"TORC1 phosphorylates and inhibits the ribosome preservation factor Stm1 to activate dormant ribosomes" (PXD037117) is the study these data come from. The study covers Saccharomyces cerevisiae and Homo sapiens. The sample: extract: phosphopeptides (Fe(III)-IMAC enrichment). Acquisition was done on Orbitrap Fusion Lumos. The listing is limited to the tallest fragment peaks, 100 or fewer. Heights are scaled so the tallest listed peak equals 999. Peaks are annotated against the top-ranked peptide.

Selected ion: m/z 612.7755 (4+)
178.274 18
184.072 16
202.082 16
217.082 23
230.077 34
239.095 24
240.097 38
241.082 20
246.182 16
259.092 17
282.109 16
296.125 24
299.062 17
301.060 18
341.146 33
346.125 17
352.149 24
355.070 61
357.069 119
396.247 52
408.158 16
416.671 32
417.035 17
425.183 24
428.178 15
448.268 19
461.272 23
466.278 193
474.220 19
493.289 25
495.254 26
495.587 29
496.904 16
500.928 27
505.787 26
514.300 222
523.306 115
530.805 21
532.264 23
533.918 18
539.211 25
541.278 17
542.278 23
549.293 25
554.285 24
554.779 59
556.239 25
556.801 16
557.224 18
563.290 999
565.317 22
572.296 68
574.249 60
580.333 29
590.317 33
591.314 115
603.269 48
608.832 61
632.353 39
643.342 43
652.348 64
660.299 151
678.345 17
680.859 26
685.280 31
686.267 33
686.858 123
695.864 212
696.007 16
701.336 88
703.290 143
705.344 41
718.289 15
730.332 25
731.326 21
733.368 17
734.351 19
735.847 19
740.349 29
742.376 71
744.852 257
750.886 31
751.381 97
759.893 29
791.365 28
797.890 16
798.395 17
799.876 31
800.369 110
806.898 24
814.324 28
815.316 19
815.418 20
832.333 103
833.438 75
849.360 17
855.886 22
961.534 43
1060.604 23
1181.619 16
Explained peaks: y_2 +VK at 246.18; y_4 +TN at 461.27; y_5 +E at 590.32; y_6 +D at 705.34; y_7 +K at 833.44; y_8 +K at 961.53; y_9 +V at 1060.60; y_9++ at 530.81; y_12++ +SSS[Phospho] at 701.34; y_13++ +S at 744.85; y_13+++ at 496.90; y_19+++ at 740.35; b_2 +ND at 230.08; b_5 +KSE at 574.25; b_6 +E at 703.29; b_6++ at 352.15; b_7 +E at 832.33; b_7++ at 416.67; y_10-H3PO4++ at 565.32; y_11-H3PO4++ at 608.83; y_12-H3PO4++ at 652.35; y_13-H3PO4++ at 695.86; y_13-H2O++ at 735.85; y_14-H3PO4++ at 759.89; y_14-H2O++ at 799.88; y_14-NH3++ at 800.37; b_3-NH3 at 341.15; b_4-NH3 at 428.18; b_5-H2O at 556.24; b_5-NH3 at 557.22; b_6-H2O at 685.28; b_6-NH3 at 686.27; b_7-H2O at 814.32; b_7-NH3++ at 408.16; a_2 at 202.08; int(SEE) at 346.13; int(KSEE) at 474.22; b_7-H2O isotope at 815.32
Assignment: NDKSEEEQSSSS[Phospho]VKKDETNVK
Certainty: 70%
Alternatives: NDKSEEEQSSS[Phospho]SVKKDETNVK, probability 25%; NDKSEEEQSS[Phospho]SSVKKDETNVK, probability 5%
Observed mass: 2447.073 Da